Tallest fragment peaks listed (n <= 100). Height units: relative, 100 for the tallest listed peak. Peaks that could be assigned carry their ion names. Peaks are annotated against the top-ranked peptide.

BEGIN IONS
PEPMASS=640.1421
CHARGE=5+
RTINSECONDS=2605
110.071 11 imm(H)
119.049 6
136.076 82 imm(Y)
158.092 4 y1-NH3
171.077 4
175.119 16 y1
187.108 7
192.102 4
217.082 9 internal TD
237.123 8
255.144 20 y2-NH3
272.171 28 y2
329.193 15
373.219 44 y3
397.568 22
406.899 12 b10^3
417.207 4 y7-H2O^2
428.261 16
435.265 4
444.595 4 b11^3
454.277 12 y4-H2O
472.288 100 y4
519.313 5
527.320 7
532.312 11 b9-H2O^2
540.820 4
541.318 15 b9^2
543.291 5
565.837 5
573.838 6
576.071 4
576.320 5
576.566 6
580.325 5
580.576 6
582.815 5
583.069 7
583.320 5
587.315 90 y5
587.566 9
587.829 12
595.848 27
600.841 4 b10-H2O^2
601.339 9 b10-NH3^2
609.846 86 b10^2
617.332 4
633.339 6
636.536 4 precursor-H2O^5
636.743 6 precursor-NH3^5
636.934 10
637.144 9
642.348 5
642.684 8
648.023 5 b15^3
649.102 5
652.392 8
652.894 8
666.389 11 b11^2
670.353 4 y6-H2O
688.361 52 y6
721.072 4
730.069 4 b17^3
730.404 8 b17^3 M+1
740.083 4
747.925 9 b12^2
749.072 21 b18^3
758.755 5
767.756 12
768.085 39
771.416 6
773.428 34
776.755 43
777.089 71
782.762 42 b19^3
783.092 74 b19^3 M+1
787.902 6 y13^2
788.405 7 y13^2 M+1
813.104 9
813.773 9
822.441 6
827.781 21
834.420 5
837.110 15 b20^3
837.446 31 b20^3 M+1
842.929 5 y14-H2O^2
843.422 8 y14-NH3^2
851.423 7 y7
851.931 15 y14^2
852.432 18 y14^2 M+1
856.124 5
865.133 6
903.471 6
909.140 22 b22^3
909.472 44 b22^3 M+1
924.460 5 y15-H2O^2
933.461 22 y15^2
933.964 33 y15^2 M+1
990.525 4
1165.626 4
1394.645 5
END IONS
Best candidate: LWRRPITGTHLYQYRVFGTYTDVTPR (confidence 0.99)
Calculated mass: 3195.6730 Da | Error: +0.3 ppm | Share of listed intensity explained: 65% | Bond coverage: 15 of 25 | Species: Homo sapiens | Order not shown by the fragments: L1-T9, Y14-R15, V16-F17

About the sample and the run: Organism(s): Homo sapiens. Proteolysis: trypsin. Fragment ions were generated by HCD.